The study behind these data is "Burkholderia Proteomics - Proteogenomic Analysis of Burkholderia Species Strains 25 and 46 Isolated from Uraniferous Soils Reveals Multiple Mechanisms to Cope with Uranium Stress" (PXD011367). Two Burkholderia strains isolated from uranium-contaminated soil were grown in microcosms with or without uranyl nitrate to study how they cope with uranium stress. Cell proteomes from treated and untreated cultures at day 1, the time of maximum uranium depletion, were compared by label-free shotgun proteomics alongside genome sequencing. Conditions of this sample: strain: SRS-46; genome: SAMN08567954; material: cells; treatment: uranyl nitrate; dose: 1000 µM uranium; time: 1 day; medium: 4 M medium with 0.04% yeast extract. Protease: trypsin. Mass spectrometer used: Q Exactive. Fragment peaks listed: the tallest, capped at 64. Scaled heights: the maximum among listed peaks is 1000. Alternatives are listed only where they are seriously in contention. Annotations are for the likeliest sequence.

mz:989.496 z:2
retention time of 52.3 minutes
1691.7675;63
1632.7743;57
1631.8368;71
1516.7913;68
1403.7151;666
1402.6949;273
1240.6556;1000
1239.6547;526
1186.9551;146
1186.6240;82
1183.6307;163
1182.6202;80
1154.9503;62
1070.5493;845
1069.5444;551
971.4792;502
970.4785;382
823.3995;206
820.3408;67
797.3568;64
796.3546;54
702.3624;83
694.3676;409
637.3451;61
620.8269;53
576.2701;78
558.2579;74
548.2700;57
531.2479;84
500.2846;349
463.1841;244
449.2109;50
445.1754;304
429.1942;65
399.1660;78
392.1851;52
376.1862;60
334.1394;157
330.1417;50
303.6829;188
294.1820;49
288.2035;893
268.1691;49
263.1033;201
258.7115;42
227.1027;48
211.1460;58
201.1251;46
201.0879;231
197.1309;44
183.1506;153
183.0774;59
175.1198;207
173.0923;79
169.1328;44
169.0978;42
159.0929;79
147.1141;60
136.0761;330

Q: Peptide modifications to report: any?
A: No reportable modification.

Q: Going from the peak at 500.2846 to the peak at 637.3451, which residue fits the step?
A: A gap of 137.0605 fits histidine (H), residue mass 137.0589.

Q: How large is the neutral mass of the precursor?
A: 1976.977 Da, found by subtracting 1.00728 from the m/z and multiplying the difference by 2.

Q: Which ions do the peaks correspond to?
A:
m/z 175.1198: y1
m/z 288.2035: y2
m/z 500.2846: y4
m/z 637.3451: y5
m/z 694.3676: y6
m/z 970.4785: y8
m/z 1069.5444: y9
m/z 1239.6547: y11
m/z 201.0879: b2
m/z 463.1841: b4
m/z 576.2701: b5
m/z 796.3546: b7
m/z 183.0774: b2-H2O
m/z 445.1754: b4-H2O
m/z 558.2579: b5-H2O
m/z 173.0923: a2
m/z 548.2700: a5
m/z 263.1033: internal FD
m/z 334.1394: internal AFD
m/z 376.1862: internal FDL
m/z 392.1851: internal DLY
m/z 136.0761: imm(Y)

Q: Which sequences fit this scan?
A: EAFDLYGIVFEGHPDLR
Certainty: 99%

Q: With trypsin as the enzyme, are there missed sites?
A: No missed sites.

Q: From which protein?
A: NADH-quinone oxidoreductase subunit C (nuoC, A0A2S8ITZ5, Burkholderia cepacia), residues 123 to 139 (not unique: other genes encoding it, 2).

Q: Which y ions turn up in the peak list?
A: y1, y2, y4, y5, y6, y8, y9 and y11.

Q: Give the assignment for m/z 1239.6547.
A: That's y11 at m/z 1239.6547, in other words the last 11 residues (GIVFEGHPDLR), charge 1+.